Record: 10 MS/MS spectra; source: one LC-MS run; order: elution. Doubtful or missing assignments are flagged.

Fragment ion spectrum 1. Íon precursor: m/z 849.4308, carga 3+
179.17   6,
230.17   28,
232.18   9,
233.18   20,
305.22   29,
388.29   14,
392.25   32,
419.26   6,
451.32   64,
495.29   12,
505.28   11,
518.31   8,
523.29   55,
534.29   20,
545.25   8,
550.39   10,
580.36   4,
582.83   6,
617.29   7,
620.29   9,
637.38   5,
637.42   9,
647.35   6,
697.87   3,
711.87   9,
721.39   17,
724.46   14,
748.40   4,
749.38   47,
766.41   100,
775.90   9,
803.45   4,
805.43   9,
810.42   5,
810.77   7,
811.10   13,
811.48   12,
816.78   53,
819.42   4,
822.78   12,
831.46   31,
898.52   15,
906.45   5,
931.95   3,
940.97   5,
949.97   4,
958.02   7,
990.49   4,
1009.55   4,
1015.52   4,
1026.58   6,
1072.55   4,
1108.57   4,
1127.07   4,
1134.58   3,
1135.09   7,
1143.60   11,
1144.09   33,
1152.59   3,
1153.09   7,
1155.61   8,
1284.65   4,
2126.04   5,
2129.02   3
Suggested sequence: unknown

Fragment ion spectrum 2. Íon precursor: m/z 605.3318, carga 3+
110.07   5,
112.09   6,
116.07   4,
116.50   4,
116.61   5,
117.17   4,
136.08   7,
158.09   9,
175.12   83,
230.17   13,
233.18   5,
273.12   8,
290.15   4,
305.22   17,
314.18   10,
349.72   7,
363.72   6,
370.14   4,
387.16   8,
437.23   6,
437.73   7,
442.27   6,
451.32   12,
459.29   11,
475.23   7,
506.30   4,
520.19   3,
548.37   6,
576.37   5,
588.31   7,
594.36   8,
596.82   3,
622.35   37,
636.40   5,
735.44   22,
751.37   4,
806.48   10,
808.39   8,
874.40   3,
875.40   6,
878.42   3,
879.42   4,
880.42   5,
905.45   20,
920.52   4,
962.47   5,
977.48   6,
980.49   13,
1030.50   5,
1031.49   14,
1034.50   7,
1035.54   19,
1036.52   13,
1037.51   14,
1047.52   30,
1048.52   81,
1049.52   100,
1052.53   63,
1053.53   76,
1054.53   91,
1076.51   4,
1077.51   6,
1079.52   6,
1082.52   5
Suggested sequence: unassigned

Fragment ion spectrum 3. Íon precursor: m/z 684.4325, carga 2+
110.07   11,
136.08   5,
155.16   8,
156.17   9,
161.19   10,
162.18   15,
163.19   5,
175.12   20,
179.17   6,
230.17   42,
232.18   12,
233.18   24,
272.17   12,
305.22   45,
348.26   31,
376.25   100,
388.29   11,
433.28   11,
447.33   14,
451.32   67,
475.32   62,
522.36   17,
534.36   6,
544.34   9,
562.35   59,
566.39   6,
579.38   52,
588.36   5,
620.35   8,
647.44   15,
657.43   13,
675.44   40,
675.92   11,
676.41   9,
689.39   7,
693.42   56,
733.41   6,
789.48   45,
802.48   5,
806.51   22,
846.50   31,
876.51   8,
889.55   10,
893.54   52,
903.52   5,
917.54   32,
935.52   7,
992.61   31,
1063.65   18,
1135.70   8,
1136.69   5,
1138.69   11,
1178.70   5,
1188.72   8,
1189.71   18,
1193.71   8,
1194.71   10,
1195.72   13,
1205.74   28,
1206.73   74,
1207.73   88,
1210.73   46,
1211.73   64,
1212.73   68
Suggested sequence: (tmtpro)-TRLNGAK(tmtpro)
How sure: 0.60
Lower-ranked matches: something unlisted 0.40
Ion assignments:
451.32: y1
562.35: b2
693.42: y4
579.38: y3
789.48: b4
305.22: whole tag
675.44: b3
917.54: b6
846.50: b5
806.51: y5
522.36: y2
647.44: a3
657.43: b3-18
675.92: p-17^2+
889.55: a6
544.34: b2-18
676.41: y4-17
534.36: a2

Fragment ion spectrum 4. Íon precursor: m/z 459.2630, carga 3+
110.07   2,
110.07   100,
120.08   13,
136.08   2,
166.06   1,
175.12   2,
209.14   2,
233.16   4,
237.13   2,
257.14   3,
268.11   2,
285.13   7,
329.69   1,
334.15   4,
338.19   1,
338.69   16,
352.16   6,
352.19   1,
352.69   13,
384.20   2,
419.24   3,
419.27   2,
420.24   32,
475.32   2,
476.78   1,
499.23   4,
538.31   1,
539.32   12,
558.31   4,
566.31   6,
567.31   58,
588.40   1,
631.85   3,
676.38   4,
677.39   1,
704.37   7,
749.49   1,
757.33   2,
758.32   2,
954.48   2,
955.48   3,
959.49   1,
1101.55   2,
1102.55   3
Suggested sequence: unknown

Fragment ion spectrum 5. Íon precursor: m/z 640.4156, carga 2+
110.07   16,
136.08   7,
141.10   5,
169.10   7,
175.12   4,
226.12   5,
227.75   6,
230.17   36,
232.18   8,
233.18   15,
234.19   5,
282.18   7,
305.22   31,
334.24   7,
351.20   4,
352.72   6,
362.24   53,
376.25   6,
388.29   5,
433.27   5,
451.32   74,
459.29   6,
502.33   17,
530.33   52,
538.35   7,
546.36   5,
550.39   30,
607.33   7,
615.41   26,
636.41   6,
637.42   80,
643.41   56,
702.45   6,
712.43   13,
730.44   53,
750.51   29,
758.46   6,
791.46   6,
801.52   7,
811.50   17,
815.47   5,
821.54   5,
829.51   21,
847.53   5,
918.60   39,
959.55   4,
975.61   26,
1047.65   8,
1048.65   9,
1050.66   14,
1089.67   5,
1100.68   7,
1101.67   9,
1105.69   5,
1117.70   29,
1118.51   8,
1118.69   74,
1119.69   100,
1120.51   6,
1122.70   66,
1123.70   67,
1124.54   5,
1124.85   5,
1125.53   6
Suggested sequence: no reliable match

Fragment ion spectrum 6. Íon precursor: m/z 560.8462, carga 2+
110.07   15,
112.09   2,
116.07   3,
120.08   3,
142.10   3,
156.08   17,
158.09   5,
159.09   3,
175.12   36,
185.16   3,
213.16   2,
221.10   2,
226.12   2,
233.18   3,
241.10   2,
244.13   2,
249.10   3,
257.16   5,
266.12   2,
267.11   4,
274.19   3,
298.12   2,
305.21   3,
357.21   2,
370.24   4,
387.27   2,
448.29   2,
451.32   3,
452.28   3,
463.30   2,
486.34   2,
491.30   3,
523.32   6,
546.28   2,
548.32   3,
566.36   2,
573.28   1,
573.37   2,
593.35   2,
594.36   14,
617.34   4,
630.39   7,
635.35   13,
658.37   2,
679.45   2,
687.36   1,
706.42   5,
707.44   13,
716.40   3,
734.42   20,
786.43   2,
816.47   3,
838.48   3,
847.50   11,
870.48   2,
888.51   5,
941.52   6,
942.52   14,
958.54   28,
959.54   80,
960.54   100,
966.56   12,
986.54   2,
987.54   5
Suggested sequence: (tmtpro)-IGC(cam)VLVR
How sure: 0.50
Lower-ranked matches: something unlisted 0.50
Ion assignments:
175.12: y1
734.42: b4
635.35: b3
847.50: b5
158.09: y1-17
257.16: y2-17
706.42: a4
370.24: y3-17
617.34: b3-18
716.40: b4-18
305.21: whole tag
274.19: y2
112.09: Imm-R-17
387.27: y3
486.34: y4

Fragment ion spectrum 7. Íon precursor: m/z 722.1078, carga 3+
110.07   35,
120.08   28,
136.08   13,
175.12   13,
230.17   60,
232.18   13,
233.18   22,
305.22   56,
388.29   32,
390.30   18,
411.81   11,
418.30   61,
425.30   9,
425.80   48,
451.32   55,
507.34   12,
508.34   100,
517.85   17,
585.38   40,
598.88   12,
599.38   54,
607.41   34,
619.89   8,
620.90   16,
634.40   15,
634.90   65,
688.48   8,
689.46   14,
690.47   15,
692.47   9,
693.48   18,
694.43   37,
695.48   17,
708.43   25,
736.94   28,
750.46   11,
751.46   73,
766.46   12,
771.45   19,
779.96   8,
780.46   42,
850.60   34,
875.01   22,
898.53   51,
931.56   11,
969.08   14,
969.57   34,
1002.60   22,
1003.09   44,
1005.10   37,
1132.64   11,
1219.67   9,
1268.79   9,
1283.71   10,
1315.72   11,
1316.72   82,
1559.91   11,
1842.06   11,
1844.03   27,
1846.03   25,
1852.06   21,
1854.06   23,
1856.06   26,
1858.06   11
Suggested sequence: (tmtpro)-IK(tmtpro)YRAEAC(cam)IK(tmtpro)
How sure: 0.65
Lower-ranked matches: something unlisted 0.35
Ion assignments:
418.30: b1
305.22: whole tag
451.32: y1
425.80: b2^2+
585.38: b4^2+
850.60: b2
390.30: a1
620.90: b5^2+
136.08: Imm-Y
507.34: b3^2+

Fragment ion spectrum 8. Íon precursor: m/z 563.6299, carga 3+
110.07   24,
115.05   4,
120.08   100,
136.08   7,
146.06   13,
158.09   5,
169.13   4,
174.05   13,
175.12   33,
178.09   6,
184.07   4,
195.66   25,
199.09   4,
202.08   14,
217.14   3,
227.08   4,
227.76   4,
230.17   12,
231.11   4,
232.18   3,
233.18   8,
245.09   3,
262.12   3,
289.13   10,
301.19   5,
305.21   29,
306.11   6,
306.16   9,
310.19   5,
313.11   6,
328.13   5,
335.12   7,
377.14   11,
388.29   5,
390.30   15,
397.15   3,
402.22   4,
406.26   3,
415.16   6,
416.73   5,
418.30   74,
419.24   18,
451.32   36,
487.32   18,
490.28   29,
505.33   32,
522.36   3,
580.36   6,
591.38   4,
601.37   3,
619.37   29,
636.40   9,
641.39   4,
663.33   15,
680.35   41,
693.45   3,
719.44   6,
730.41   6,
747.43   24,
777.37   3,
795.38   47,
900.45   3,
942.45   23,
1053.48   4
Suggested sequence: unassigned

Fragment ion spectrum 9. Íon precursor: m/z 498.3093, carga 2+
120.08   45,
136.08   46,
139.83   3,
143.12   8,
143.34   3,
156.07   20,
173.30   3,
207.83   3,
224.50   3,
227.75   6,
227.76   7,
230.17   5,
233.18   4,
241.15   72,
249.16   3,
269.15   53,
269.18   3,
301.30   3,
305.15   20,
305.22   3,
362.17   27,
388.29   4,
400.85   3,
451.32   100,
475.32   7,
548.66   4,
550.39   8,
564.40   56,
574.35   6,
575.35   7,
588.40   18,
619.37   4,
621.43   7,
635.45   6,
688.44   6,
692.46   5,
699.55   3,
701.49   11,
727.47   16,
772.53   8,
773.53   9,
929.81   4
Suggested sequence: no peptide assigned

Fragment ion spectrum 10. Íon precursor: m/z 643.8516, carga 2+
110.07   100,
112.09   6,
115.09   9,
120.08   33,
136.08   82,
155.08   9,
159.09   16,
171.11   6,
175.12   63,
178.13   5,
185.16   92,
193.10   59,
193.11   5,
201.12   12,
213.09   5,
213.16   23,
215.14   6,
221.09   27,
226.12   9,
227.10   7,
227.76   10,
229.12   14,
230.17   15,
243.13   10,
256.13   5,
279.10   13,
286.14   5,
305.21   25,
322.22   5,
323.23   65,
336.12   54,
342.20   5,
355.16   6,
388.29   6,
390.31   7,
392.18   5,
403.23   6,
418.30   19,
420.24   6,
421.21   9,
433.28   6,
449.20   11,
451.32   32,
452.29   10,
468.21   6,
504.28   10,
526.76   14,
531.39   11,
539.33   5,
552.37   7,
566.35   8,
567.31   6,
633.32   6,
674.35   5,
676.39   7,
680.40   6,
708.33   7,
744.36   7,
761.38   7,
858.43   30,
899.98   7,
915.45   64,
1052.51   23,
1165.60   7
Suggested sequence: no reliable match

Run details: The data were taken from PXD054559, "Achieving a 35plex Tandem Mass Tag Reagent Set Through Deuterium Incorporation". Sample source (organism): Homo sapiens. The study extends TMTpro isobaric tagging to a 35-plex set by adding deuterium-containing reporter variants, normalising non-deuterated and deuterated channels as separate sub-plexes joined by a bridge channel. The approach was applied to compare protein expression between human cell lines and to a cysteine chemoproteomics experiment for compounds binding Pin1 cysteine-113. Experimental condition: material: cells. Peptides were generated by digestion with trypsin. Ions fragmented via HCD.